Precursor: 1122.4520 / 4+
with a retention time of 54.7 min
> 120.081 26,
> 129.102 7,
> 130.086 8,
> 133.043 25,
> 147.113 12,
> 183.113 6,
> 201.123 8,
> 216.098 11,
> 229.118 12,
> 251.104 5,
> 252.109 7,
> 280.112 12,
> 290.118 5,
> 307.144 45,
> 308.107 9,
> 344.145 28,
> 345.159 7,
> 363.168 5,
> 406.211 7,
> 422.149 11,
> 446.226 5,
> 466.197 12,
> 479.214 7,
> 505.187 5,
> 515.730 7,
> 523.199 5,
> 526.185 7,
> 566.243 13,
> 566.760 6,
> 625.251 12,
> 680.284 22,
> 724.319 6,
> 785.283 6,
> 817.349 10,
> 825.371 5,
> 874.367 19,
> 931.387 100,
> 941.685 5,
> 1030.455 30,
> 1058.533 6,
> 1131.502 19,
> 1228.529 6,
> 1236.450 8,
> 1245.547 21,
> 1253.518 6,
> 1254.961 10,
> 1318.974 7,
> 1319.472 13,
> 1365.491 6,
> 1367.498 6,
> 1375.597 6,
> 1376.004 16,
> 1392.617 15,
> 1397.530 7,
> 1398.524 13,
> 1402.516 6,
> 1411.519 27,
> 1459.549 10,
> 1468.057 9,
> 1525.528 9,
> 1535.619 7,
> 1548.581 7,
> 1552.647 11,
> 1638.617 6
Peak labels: 147.113 [y1], 307.144 [y2], 406.211 [y3], 566.243 [y4], 680.284 [y5], 817.349 [y6], 874.367 [y7], 931.387 [y8], 466.197 [y8^2+], 1030.455 [y9], 515.730 [y9^2+], 1131.502 [y10], 1245.547 [y11], 1392.617 [y12], 1552.647 [y13], 1253.518 [y21^2+], 229.118 [b2], 344.145 [b3], 1236.450 [b10], 1365.491 [b11], 1525.528 [b12], 1638.617 [b13], 1318.974 [b21^2+], 1376.004 [b22^2+], 1411.519 [b23^2+], 1468.057 [b24^2+], 129.102 [y1-H2O], 130.086 [y1-NH3], 290.118 [y2-NH3], 1228.529 [y11-NH3], 1375.597 [y12-NH3], 1535.619 [y13-NH3], 1367.498 [b22-NH3^2+], 1402.516 [b23-H2O^2+], 1459.549 [b24-NH3^2+], 201.123 [a2], 216.098 [internal-TN], 251.104 [internal-YS], 252.109 [internal-HN], 280.112 [internal-C[+57.0215]F-CO], 308.107 [internal-C[+57.0215]F], 345.159 [internal-ALC[+57.0215]], 363.168 [internal-FNT], 422.149 [internal-C[+57.0215]FN], 523.199 [internal-C[+57.0215]FNT], 120.081 [F immonium], 133.043 [C(cam) immonium], 1319.472 [b21^2+ M+1]
Top hit: IDDYSC[+57.0215]TEHDEC[+57.0215]ITNQHNC[+57.0215]DENALC[+57.0215]FNTVGGHNC[+57.0215]VC[+57.0215]K (prob. 99%)
Chemical formula: C178H268N56O69S6
Calculated monoisotopic mass: 4485.7508 Da
Precursor error: +6.3 ppm
Share of listed intensity explained: 86%
Cleavages seen: 23 of 36
Taxon: Homo sapiens
Neutral mass: 4485.779 Da

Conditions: The biological source of the sample is Homo sapiens. Recorded for this sample: clinical group: histologically normal; time: fetal; material: brain; extract: basic reversed-phase peptide fractionation; method: basic reversed-phase fractionation, LTQ Orbitrap Elite; fraction: 20. For digestion, trypsin was used. Precursor fragmentation: HCD.